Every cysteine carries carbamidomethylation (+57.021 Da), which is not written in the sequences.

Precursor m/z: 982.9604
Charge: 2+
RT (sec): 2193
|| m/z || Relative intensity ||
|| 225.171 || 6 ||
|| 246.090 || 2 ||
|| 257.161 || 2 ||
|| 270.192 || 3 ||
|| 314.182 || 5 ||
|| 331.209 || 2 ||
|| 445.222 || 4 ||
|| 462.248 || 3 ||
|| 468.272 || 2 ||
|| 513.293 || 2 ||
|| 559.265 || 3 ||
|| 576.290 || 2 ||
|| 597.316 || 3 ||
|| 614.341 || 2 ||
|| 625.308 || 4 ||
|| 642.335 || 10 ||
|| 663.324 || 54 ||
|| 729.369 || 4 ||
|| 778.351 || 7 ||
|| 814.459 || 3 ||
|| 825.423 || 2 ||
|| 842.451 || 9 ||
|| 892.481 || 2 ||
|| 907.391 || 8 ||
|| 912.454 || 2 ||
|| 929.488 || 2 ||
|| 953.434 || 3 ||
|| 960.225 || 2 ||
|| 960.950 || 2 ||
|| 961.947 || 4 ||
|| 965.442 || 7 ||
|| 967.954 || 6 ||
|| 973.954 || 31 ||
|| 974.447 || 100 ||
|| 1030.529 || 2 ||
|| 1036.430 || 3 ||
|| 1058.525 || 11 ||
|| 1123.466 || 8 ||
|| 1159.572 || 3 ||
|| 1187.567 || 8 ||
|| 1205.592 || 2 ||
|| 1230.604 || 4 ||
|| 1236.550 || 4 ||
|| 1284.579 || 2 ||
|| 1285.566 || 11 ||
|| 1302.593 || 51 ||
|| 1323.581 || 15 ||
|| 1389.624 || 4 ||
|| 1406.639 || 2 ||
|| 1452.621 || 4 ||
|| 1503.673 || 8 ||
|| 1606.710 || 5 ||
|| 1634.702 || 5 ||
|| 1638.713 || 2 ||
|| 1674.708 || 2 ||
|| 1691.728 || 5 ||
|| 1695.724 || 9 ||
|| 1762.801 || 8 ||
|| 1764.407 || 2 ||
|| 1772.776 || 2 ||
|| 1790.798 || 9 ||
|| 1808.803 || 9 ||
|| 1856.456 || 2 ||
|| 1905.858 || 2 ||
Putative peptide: RLGWESLSEEDSNMGVR - 99%
Modifications: none
Elemental formula: C81H129N25O30S
Explained intensity: 90%
Bond coverage: 16 of 16
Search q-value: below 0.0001
From protein: Cytochrome oxidase c assembly-domain-containing protein (CTHT_0044980, G0S990)
Species: Chaetomium thermophilum
Measured neutral mass: 1963.906 Da
Fragment matches:
m/z 246.090: internal NM
m/z 257.161: y2-NH3
m/z 270.192: b2
m/z 314.182: y3-NH3
m/z 331.209: y3
m/z 445.222: y4-NH3
m/z 462.248: y4
m/z 513.293: b4
m/z 559.265: y5-NH3
m/z 576.290: y5
m/z 614.341: a5
m/z 625.308: b5-NH3
m/z 642.335: b5
m/z 663.324: y6
m/z 729.369: b6
m/z 778.351: y7
m/z 814.459: a7
m/z 825.423: b7-NH3
m/z 842.451: b7
m/z 907.391: y8
m/z 912.454: b8-NH3
m/z 929.488: b8
m/z 973.954: precursor-H2O++
m/z 974.447: precursor-NH3++
m/z 1030.529: a9
m/z 1036.430: y9
m/z 1058.525: b9
m/z 1123.466: y10
m/z 1159.572: a10
m/z 1187.567: b10
m/z 1236.550: y11
m/z 1284.579: b11-H2O
m/z 1285.566: b11-NH3
m/z 1302.593: b11
m/z 1323.581: y12
m/z 1389.624: b12
m/z 1452.621: y13
m/z 1503.673: b13
m/z 1606.710: a14
m/z 1634.702: b14
m/z 1638.713: y14
m/z 1674.708: b15-NH3
m/z 1691.728: b15
m/z 1695.724: y15
m/z 1762.801: a16
m/z 1772.776: b16-H2O
m/z 1790.798: b16
m/z 1808.803: y16

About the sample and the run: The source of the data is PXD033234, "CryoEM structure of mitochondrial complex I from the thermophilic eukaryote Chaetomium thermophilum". The sample was obtained from Thermochaetoides thermophila. Sample details: material: purified mitochondrial complex I. Digestion protease: trypsin. Acquired on Orbitrap Fusion Lumos with HCD.